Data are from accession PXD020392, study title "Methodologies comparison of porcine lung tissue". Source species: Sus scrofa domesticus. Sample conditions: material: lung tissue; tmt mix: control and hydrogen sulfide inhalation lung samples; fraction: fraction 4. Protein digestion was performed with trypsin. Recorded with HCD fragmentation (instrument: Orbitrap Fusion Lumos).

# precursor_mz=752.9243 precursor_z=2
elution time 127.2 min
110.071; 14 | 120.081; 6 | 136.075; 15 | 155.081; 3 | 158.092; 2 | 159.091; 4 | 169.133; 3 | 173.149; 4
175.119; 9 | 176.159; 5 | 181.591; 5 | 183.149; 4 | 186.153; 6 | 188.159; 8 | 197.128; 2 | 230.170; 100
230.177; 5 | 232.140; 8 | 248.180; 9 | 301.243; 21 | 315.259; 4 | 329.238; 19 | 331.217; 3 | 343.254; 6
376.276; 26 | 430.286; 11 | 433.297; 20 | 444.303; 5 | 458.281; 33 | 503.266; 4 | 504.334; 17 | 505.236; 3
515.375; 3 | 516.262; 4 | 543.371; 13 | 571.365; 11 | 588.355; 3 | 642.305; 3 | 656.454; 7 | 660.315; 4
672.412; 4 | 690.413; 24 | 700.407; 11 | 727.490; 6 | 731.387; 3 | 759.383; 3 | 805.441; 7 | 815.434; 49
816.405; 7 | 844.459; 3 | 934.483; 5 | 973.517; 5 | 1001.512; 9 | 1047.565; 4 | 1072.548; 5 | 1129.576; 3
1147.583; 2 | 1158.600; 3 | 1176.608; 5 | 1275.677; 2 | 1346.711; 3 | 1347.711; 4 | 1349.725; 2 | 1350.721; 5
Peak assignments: 376.276 is y1 | 433.297 is y2 | 504.334 is y3 | 690.413 is y4 | 805.441 is y5 | 934.483 is y6 | 1047.565 is y7 | 1176.608 is y8 | 329.238 is b1 | 458.281 is b2 | 571.365 is b3 | 700.407 is b4 | 815.434 is b5 | 1001.512 is b6 | 1072.548 is b7 | 1129.576 is b8 | 1158.600 is y8-H2O | 301.243 is a1 | 430.286 is a2 | 543.371 is a3 | 672.412 is a4 | 973.517 is a6 | 159.091 is immonium W | 230.170 is intact tag
Top candidate: (+229.16)-VELEDWAGK(+229.16) (confident)
PTMs: a TMT 6/10/11-plex tag on the N-terminus and a TMT 6/10/11-plex tag on K9
Chemical formula: C63[13C]8H111N13[15N]2O20
Calculated monoisotopic mass: 1503.8339 Da
Mass error: +0.1 ppm
Explained intensity: 68%
Measured neutral mass: 1503.834 Da